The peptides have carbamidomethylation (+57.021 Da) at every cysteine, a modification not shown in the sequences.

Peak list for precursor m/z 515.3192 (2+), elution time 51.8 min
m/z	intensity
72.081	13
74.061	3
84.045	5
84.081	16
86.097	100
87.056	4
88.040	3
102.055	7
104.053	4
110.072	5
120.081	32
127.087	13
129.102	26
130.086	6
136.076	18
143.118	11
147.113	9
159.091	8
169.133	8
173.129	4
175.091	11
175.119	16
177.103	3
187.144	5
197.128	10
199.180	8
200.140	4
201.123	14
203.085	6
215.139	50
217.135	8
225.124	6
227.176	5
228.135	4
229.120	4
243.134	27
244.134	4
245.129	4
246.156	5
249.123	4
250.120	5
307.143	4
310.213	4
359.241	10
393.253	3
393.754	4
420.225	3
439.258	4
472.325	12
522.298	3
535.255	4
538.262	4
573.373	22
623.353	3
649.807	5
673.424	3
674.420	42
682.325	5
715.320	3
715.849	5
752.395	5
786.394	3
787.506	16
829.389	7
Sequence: ELITTILAR
Reliability: confident
PTMs: none; Elemental formula: C46H84N12O14; Calculated mass: 1028.6230 Da; Backbone bonds with an ion: 7 of 8; Protein's organism: Psylliodes chrysocephalus; Stretches of unproven order: E1-L2
Fragment annotation:
  86.097 L/I immonium
  215.139 a2
  674.420 y6
  243.134 b2
  573.373 y5
  175.119 y1
  787.506 y7
  472.325 y4
  359.241 y3
  199.180 int(LI-28)
  102.055 a1
  225.124 b2-18
  246.156 y2
  84.045 E-18 immonium
  227.176 int(LI)
  439.258 b4-18
  74.061 T immonium
Probable co-eluting peptide: AMFFDLCK [z=2] - y1 147.113, b2 203.085, y2 307.143, y3 420.225, y4 535.255, y5 682.325, y6 829.389

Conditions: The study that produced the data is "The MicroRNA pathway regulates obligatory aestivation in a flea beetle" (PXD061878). Species of origin: Psylliodes chrysocephalus. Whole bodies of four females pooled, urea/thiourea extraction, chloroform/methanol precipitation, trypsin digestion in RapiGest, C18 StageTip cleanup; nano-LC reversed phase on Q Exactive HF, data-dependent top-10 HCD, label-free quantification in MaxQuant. The sample: material: whole body, adult females (pool of 4). Digestion enzyme: trypsin. Dissociation method: HCD.